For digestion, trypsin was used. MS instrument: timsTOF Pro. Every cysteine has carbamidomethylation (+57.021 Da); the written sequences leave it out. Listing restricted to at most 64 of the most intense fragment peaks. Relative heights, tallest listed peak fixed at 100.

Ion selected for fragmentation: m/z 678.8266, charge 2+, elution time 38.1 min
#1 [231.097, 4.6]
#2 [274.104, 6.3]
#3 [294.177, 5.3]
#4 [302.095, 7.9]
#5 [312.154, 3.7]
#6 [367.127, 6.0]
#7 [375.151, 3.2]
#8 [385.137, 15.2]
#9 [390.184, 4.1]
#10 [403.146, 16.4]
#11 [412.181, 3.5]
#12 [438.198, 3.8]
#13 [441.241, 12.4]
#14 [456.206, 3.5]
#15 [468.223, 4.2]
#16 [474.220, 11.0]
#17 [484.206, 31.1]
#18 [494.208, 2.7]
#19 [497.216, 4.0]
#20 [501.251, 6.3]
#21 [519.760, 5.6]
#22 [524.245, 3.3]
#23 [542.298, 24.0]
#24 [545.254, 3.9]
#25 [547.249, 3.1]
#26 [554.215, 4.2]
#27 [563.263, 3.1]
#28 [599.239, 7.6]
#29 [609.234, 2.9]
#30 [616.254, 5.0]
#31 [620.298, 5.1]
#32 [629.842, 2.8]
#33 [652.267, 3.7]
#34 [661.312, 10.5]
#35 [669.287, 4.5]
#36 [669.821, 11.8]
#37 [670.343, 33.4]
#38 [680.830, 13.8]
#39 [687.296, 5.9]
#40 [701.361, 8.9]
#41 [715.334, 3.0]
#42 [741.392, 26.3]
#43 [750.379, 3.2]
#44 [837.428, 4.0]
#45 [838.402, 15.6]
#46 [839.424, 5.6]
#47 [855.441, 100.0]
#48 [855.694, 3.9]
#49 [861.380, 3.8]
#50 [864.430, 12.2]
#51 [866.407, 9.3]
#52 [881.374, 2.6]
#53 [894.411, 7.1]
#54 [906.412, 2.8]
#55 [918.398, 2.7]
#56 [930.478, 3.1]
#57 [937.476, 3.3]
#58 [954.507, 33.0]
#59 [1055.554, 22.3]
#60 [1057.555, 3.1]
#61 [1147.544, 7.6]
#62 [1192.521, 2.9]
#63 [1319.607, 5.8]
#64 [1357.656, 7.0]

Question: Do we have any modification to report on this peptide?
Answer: Yes. On the peptide: deamidation on N1.

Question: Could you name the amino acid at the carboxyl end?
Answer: Lysine (K).

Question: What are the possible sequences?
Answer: N[Deamidated]GETVNAQTFFK
Assignment confidence: 0.99
Other candidates: none found

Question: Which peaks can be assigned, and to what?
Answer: 855.441 is y7, 670.343 is y5, 954.507 is y8, 484.206 is b5-H2O, 741.392 is y6, 542.298 is y4, 1055.554 is y9, 403.146 is b4, 838.402 is y7-NH3, 385.137 is b4-H2O, 441.241 is y3, 669.821 is p-H2O++, 302.095 is b3, 599.239 is b6-NH3, 274.104 is a3, 687.296 is b7, 519.760 is y9-NH3++, 294.177 is y2, 616.254 is b6, 231.097 is int(ET), 669.287 is b7-H2O, 837.428 is y7-H2O, 937.476 is y8-NH3, 375.151 is a4, 1192.521 is b11-H2O

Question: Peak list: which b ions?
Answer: b3, b4, b6 and b7.

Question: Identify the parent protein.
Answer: SusC/RagA family protein (BKM63_22615, A0A1J7BM25), residues 892 to 903.

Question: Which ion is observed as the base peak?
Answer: Ion: y7. m/z: 855.441. Corresponds to the last 7 residues (NAQTFFK), charge 1+.

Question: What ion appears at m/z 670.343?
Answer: Identity of m/z 670.343: y5 - the last 5 residues (QTFFK), charge 1+.